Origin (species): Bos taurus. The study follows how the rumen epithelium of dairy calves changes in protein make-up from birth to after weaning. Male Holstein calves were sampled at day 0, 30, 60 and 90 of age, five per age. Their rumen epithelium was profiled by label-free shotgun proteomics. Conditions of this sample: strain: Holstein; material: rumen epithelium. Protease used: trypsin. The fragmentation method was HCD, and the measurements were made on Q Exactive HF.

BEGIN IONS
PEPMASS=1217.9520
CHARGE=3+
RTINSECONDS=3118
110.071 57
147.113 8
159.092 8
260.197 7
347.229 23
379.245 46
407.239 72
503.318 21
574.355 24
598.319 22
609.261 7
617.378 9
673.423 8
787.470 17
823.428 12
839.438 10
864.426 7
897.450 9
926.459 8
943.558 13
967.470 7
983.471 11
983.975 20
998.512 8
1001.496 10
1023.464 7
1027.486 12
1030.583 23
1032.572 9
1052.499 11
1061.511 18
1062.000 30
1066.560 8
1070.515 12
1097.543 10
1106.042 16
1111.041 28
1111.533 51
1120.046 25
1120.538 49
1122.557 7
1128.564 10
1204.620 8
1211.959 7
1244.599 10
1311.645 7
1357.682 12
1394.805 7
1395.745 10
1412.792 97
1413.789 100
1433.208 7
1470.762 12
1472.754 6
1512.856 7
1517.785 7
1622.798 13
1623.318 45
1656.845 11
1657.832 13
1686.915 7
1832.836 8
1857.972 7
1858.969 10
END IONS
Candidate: no confident match
Precursor neutral mass: 3650.834 Da